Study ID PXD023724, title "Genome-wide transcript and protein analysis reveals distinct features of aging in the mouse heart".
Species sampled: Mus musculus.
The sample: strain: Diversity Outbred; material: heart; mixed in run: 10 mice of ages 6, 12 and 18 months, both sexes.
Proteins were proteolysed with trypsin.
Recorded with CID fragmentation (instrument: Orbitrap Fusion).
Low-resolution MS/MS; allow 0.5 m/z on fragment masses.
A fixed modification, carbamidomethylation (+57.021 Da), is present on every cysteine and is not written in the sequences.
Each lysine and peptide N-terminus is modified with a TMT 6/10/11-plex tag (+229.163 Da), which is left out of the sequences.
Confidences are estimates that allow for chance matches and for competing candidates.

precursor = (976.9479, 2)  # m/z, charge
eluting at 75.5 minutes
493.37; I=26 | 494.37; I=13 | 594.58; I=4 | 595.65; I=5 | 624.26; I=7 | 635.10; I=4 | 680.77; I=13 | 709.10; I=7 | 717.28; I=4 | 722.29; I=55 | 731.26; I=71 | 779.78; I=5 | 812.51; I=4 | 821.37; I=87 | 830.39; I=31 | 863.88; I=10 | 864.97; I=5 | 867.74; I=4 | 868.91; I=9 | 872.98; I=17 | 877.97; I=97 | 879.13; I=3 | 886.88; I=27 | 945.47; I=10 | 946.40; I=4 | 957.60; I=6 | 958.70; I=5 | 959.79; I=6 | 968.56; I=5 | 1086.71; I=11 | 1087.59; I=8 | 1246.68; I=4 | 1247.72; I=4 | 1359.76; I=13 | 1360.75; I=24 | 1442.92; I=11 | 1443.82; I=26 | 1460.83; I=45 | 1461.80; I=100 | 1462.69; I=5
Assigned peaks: 493.37 is y4+, 594.58 is y5+, 595.65 is b3+, 680.77 is b9++, 731.26 is b10++, 867.74 is y7+, 886.88 is b13++, 957.60 is b6+, 1086.71 is b7+, 1087.59 is b7+ 13C, 1246.68 is b8+, 1359.76 is b9+, 1442.92 is b10-H2O+, 1443.82 is b10-NH3+, 1460.83 is b10+
Peptide: HNNCMAECLTPTIY
ID confidence: secure, 99%
Modifications: only the fixed ones
Elemental formula: C79[13C]4H130N21[15N]O26S3
Mass error: +1.0 ppm
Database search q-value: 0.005
Protein: Creatine kinase S-type, mitochondrial (Ckmt2, Q6P8J7)
Measured neutral mass: 1951.881 Da
Specificity: one end was not made by the enzyme